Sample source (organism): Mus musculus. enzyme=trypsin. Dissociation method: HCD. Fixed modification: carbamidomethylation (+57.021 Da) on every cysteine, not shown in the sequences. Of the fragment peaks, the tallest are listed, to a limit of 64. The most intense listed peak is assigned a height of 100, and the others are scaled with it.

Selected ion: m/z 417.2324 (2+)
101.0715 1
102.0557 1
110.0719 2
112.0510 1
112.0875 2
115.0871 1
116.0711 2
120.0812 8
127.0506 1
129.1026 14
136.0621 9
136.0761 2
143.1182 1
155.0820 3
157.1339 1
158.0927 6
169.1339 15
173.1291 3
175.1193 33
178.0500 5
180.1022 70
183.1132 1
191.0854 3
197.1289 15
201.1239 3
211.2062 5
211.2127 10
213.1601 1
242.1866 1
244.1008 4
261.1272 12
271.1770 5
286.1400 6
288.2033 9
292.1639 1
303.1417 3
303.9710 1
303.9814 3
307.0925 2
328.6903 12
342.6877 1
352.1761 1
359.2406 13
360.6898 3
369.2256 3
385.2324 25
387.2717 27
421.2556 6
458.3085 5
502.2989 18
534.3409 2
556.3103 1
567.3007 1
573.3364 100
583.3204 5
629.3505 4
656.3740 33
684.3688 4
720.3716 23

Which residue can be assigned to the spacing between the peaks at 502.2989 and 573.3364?
Here the gap is 71.0375, a match for alanine (A) with its residue mass of 71.0371.

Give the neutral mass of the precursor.
Computed: 832.450 Da. Method: (m/z − 1.00728) × 2.

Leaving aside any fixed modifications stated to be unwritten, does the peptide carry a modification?
Yes, list oxidation on M2.

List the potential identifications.
LM[Oxidation]ADVLR
Probability: 0.99
Runners-up: none in contention

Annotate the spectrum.
- 573.3364: y(5)+
- 175.1193: y(1)+
- 656.3740: y(6)-CH4SO+
- 387.2717: y(3)+
- 385.2324: precursor-CH4SO++
- 720.3716: y(6)+
- 502.2989: y(4)+
- 197.1289: b(2)-CH4SO+
- 328.6903: y(6)-CH4SO++
- 261.1272: b(2)+
- 288.2033: y(2)+
- 158.0927: y(1)-NH3+
- 286.1400: ADV internal
- 271.1770: y(2)-NH3+
- 360.6898: y(6)++
- 112.0875: imm R-NH3
- 556.3103: y(5)-NH3+
- 352.1761: y(6)-NH3++
- 213.1601: VL internal

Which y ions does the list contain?
y1, y2, y3, y4, y5 and y6.